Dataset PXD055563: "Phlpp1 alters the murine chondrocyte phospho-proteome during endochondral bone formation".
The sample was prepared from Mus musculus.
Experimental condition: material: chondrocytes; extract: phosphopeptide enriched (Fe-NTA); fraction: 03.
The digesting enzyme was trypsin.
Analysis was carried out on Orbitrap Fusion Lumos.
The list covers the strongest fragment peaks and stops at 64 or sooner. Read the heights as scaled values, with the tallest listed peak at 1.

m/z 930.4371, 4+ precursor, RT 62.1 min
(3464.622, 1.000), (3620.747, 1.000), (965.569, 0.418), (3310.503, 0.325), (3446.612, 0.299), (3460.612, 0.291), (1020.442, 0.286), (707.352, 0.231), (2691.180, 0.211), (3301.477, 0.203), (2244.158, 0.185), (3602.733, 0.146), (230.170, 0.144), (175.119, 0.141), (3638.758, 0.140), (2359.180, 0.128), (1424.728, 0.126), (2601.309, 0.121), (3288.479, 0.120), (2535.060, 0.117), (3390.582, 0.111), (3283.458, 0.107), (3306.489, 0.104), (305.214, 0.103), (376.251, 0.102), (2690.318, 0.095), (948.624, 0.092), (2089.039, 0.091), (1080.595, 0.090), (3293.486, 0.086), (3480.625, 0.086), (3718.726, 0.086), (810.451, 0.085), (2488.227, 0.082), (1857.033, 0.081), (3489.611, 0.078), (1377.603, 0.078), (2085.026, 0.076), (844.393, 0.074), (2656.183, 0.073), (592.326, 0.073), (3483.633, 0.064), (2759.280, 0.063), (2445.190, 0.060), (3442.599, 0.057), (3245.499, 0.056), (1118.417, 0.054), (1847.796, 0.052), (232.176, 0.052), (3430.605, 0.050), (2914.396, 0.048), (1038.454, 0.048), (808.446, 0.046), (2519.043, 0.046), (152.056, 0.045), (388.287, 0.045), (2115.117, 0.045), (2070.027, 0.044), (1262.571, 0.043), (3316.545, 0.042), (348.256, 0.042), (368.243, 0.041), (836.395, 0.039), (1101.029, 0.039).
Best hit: [+304.2071]-ASEDES[+79.9663]DLEDEEEK[+304.2071]SQEDTEQK[+304.2071]R 99%
Modifications: a TMTpro tag on the N-terminus, phosphorylation on S6, a TMTpro tag on K14 and a TMTpro tag on K22
Matched intensity: 35%
Bonds covered: 15 of 22
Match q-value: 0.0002
Source protein: DNA replication licensing factor MCM3 (Mcm3, P25206)
Organism: Mus musculus
Precursor neutral mass: 3717.719 Da
Order not shown by the fragments: S2-E3, S6-D7, S15-E17, T19-E20, Q21-K22
Annotation:
965.569: y5
3446.612: b22-H3PO4
1020.442: b7-H3PO4
707.352: b4
2244.158: y13
175.119: y1
2359.180: y14
1424.728: y9
2601.309: y16
305.214: tag ion
376.251: b1
1080.595: y6
3718.726: precursor
2488.227: y15
1857.033: y10
2656.183: b18-H3PO4
592.326: b3
3245.499: y22-H3PO4
1118.417: b7
2914.396: y19-H3PO4
2115.117: y12
1262.571: b9-H3PO4
348.256: a1
368.243: y3++
836.395: b5